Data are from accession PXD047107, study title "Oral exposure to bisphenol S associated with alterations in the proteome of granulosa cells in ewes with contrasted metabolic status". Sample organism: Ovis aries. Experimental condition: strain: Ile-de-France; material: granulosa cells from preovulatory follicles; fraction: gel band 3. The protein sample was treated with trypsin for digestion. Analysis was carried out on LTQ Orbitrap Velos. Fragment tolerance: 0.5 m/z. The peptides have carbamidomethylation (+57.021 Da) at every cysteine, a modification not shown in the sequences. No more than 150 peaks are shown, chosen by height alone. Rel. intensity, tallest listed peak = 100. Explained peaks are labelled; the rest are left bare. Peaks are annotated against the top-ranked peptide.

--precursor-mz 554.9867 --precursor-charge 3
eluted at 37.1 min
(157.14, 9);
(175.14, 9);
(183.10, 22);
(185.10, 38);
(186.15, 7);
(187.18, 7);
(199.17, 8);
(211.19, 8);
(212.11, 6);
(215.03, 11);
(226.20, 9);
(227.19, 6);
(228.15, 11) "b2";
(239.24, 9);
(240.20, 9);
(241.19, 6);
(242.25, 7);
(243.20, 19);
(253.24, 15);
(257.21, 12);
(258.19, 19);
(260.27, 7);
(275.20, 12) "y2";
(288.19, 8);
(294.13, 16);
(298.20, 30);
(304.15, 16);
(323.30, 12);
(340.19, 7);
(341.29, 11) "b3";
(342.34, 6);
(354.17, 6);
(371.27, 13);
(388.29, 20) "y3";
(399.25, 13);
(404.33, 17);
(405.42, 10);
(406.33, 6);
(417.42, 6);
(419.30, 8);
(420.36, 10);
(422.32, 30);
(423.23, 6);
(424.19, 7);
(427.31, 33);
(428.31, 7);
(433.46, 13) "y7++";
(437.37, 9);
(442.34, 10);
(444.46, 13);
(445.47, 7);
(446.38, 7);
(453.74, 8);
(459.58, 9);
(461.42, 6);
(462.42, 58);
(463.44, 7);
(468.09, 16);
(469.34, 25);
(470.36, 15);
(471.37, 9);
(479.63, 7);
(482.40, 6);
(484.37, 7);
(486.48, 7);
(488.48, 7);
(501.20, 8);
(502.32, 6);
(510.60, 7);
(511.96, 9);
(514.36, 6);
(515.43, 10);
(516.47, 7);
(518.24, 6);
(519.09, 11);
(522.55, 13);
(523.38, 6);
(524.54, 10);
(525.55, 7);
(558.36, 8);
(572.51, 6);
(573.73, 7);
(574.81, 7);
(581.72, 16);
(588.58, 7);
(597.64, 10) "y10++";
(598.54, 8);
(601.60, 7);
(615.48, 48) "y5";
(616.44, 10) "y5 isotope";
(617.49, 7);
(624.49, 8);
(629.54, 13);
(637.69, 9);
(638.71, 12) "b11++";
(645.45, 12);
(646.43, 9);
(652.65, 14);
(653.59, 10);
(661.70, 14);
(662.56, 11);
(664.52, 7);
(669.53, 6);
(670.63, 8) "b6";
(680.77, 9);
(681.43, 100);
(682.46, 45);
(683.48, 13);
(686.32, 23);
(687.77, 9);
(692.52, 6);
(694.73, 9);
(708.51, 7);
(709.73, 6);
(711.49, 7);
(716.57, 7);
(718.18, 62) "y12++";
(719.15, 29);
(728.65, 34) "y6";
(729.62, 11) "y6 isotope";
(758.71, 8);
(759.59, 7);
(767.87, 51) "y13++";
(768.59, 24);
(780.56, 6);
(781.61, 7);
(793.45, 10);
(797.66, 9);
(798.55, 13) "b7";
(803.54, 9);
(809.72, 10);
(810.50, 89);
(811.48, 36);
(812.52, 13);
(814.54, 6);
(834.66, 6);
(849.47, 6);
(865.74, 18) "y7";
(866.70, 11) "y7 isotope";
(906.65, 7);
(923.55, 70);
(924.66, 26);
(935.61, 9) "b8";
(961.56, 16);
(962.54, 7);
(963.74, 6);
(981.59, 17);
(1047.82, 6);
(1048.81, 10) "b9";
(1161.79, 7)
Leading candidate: KVIEQ[+0.9840]AQHINLLQK
Probability: 0.65
Not ruled out: KVIEQAQ[+0.9840]HINLLQK (prob. 0.30)
Measured neutral mass: 1661.938 Da